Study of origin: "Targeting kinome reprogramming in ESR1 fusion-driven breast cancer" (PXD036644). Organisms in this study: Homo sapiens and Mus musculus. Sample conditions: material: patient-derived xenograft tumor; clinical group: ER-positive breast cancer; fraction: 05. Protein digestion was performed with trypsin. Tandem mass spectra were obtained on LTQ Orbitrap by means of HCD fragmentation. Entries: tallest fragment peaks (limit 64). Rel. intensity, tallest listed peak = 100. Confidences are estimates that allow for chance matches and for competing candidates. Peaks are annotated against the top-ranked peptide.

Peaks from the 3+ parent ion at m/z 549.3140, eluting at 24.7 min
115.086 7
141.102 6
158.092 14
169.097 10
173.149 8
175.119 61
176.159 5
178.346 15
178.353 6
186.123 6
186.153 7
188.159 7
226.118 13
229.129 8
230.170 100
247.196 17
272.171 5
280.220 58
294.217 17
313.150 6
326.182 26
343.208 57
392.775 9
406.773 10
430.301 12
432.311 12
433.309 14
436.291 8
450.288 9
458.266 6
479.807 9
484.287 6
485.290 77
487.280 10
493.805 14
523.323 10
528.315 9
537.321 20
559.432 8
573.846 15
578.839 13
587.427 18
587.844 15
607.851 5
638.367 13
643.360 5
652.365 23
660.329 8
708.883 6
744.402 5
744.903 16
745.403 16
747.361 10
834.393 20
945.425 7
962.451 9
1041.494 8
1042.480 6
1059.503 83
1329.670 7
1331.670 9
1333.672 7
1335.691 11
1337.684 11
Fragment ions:
ion	m/z
cleaved tag	230.17
y10	1059.50
b5-NH3++	485.29
y1	175.12
y3	343.21
y3-NH3	326.18
b8++	652.37
y8	834.39
b6++	537.32
b1	587.43
b1++	294.22
b7++	587.84
b5++	493.81
y1-NH3	158.09
b7-H2O++	578.84
internal PQ	226.12
b3++	406.77
y7	747.36
internal PA	169.10
b6-H2O++	528.32
b4++	450.29
y9	962.45
y6	660.33
y10-H2O	1041.49
a1	559.43
y2-NH3	229.13
y9-NH3	945.43
internal PQS	313.15
internal PA-CO	141.10
y10-NH3	1042.48
b8-H2O++	643.36
Best match: [+229.1629]-K[+229.1629]PQSSSTEPAR
Match confidence: 99%
Lower-ranked matches: none
Elemental formula: C64[13C]8H122N18[15N]2O23; Theoretical neutral mass: 1644.9201 Da; Precursor mass error: +0.1 ppm; Share of listed intensity explained: 66%; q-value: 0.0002